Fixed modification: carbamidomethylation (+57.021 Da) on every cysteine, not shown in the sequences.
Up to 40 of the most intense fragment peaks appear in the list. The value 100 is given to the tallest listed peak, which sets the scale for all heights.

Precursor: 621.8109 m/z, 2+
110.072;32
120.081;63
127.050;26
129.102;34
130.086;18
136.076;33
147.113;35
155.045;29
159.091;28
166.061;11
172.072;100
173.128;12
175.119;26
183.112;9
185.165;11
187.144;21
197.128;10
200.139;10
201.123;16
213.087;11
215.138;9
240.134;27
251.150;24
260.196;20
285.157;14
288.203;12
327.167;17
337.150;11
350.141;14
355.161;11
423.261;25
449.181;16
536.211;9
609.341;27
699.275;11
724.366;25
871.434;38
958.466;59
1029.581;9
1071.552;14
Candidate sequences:
- GNLSFDWYIK | 99%
Chemical formula: C60H83N13O16
Calculated monoisotopic mass: 1241.6081 Da
Error: -0.7 ppm
Intensity explained: 68%
Bonds covered: 8 of 9
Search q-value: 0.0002
Precursor neutral mass: 1241.607 Da
Order not fixed by the main ion series: G1-N2
Assignments:
mz,ion
147.113,y1
260.196,y2
423.261,y3
609.341,y4
724.366,y5
871.434,y6
958.466,y7
1071.552,y8
172.072,b2
285.157,b3
129.102,y1-H2O
130.086,y1-NH3
155.045,b2-NH3
355.161,b4-NH3
173.128,int. LS-CO
183.112,int. LS-H2O
201.123,int. LS
449.181,int. FDW
536.211,int. SFDW
120.081,Imm-F
136.076,Imm-Y
159.091,Imm-W

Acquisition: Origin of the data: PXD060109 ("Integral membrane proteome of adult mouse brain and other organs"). Sample from Mus musculus. Sample conditions: genotype: wild type; material: lung; extract: integral membrane fraction (carbonate-extracted); time: adult. Proteolysis was carried out with trypsin.